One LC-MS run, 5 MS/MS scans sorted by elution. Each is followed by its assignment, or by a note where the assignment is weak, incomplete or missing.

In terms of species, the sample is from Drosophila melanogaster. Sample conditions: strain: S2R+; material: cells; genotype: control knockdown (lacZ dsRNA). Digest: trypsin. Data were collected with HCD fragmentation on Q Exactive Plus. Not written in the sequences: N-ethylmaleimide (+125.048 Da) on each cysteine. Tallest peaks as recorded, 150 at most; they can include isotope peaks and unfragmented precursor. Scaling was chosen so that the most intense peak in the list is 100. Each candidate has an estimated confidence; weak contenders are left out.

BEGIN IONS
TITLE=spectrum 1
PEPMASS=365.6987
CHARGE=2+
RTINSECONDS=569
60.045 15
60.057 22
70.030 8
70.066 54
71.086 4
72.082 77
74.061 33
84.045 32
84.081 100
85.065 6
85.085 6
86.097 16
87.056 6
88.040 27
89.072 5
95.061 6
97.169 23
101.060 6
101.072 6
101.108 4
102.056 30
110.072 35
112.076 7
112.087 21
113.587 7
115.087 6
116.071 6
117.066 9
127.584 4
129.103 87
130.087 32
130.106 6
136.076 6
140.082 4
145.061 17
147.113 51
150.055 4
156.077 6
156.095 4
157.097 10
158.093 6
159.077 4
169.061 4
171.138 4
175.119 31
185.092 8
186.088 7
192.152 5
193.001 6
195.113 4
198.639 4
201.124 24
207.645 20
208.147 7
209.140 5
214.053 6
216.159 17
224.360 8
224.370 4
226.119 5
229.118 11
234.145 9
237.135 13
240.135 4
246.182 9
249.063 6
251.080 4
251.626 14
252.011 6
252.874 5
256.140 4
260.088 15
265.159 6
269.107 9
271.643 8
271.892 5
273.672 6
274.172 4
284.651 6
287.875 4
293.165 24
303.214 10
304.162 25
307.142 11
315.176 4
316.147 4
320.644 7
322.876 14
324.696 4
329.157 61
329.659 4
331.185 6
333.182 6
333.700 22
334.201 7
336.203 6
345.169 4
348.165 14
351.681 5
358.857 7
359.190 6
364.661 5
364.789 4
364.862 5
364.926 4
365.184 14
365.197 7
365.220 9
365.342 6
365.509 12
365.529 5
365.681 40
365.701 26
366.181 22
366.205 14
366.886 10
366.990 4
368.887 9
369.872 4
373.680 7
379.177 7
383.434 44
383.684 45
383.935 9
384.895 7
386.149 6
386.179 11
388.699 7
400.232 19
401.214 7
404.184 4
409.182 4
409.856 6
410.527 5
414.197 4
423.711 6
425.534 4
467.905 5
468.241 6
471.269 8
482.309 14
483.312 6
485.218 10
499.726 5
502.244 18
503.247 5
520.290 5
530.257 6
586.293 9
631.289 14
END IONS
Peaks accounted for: none made
ID: no confident match
Measured neutral mass: 729.383 Da

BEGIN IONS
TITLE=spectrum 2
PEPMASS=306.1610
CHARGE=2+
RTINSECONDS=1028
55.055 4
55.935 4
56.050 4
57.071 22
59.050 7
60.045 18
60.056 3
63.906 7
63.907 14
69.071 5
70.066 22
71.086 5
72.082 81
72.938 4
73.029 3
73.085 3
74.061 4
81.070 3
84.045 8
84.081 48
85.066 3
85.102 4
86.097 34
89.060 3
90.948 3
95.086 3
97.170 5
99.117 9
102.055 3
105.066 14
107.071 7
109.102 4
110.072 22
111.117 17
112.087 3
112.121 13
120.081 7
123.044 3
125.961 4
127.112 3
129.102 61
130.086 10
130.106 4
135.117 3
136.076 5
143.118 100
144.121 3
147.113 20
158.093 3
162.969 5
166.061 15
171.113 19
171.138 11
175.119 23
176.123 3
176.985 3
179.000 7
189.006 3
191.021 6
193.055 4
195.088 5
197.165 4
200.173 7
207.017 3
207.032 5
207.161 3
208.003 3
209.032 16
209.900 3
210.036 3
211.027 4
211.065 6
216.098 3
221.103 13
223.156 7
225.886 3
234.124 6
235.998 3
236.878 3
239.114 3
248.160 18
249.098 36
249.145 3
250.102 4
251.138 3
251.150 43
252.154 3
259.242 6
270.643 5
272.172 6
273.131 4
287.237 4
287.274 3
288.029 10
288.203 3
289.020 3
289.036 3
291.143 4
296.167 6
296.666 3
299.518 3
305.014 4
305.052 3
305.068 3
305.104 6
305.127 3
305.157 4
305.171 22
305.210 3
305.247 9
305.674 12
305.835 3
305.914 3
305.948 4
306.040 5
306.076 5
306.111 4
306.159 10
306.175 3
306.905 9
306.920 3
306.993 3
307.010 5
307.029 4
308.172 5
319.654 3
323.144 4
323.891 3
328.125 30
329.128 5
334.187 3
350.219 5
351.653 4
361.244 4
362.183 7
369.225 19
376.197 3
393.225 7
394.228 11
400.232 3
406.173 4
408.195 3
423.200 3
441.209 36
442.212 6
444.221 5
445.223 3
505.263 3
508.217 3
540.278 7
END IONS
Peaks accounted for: none made
ID: unidentified
Measured neutral mass: 610.307 Da

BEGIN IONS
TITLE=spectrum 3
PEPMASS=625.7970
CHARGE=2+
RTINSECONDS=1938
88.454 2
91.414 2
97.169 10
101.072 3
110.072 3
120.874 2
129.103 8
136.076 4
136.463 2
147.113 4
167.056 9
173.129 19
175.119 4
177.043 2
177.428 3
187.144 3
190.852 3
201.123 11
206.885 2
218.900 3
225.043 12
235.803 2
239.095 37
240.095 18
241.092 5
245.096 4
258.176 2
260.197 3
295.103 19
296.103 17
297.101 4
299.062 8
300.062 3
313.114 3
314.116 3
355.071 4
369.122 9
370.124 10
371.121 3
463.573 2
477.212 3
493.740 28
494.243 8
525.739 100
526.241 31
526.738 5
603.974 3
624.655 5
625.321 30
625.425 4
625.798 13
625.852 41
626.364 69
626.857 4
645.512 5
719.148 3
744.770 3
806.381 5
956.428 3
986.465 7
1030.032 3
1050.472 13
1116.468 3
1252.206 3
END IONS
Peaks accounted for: none made
ID: no reliable match
Measured neutral mass: 1249.579 Da

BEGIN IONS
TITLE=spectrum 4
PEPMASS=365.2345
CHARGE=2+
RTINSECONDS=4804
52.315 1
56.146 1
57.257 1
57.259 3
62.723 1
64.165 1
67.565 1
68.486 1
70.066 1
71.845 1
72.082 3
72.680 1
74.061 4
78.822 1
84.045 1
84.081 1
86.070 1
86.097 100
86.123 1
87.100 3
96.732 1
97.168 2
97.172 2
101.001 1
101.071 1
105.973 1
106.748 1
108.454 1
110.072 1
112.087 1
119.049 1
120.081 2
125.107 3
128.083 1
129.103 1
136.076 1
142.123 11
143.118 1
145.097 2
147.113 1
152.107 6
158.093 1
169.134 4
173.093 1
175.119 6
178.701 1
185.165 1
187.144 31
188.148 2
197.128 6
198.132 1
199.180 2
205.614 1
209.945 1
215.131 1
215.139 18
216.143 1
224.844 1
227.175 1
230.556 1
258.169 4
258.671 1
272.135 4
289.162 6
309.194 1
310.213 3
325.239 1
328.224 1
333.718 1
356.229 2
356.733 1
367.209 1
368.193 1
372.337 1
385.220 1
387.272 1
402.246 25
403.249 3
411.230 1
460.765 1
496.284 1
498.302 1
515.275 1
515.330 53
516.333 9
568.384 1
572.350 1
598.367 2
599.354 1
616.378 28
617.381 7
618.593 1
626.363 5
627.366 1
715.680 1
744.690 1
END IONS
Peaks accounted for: 74.061: T immonium, 86.097: L/I immonium, 87.100: L/I immonium 13C, 112.087: R-NH3 immonium, 158.093: y_1-NH3, 175.119: y_1, 187.144: a_2, 188.148: a_2 13C, 197.128: b_2-H2O, 198.132: b_2-H2O 13C, 215.139: b_2, 216.143: b_2 13C, 258.169: y_5 2+, 258.671: y_5 2+ 13C, 310.213: b_3-H2O, 328.224: b_3, 356.229: parent-H2O 2+, 356.733: parent-H2O 2+ 13C, 385.220: y_4-NH3, 402.246: y_4, 403.249: y_4 13C, 498.302: y_5-NH3, 515.330: y_5, 516.333: y_5 13C, 598.367: y_6-H2O, 599.354: y_6-NH3, 616.378: y_6, 617.381: y_6 13C
ID: LTIGGLR 35% / LTLGGIR 35% / another sequence or form 30%
Leucine and isoleucine cannot be told apart here.
Measured neutral mass: 728.454 Da

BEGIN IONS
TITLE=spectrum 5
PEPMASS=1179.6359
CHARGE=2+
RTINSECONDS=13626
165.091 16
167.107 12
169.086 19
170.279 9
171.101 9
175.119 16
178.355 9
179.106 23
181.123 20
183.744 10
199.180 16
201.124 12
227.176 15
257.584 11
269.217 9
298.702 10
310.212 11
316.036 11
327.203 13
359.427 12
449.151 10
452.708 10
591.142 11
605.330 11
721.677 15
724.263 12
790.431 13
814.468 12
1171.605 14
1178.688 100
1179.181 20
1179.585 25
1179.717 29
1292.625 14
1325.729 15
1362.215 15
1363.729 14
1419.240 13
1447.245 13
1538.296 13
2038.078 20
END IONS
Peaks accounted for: none made
ID: unidentified
Measured neutral mass: 2357.257 Da